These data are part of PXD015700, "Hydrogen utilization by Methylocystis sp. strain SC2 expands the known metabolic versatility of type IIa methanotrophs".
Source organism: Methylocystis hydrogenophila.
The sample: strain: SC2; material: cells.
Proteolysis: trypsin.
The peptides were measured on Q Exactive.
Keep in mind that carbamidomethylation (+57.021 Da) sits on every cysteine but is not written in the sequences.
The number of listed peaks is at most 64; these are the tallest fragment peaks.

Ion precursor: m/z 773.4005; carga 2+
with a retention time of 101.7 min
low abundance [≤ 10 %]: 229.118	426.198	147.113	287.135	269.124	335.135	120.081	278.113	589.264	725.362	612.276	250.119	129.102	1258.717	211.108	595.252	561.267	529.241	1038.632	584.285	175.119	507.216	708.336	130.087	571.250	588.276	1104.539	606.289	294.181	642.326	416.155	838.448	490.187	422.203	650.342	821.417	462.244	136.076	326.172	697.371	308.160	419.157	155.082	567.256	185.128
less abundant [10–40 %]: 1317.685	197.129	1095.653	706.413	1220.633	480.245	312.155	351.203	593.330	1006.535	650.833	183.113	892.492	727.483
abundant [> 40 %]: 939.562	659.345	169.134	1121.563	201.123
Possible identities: {"EVPVDNWLIEGFK": "99%"}
Modifications: none; Precursor mass error: -0.7 ppm; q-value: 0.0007; From protein: Uncharacterized protein (EHO51_02130, A0A3G8M0Y0); Location: 83-95; Neutral mass: 1544.786 Da; Stretches of unproven order: E1-V2
Annotation:
- imm(F), 120.081
- y1-H2O, 129.102
- y1-NH3, 130.087
- y1, 147.113
- internal VP-CO, 169.134
- internal VP, 197.129
- a2, 201.123
- b2-H2O, 211.108
- b2, 229.118
- y2, 294.181
- b3-H2O, 308.160
- internal PVD, 312.155
- b3, 326.172
- y3, 351.203
- internal DNW, 416.155
- internal PVDN, 426.198
- y4, 480.245
- internal DNWL, 529.241
- y5, 593.330
- internal PVDNW, 612.276
- y11-H2O 2+, 650.342
- y11-NH3 2+, 650.833
- y11 2+, 659.345
- y6, 706.413
- internal PVDNWL, 725.362
- y7, 892.492
- y8, 1006.535
- y9-NH3, 1104.539
- y9, 1121.563
- y10, 1220.633
- y11, 1317.685
Probably mixed in: ATNYGVPDLVNLIR, charge 2, m/z 772.92; its peaks: y1 175.119, b3 287.135, b5 507.216, b6 606.289, y6 727.483, y8 939.562, y9 1038.632, y10 1095.653, y11 1258.717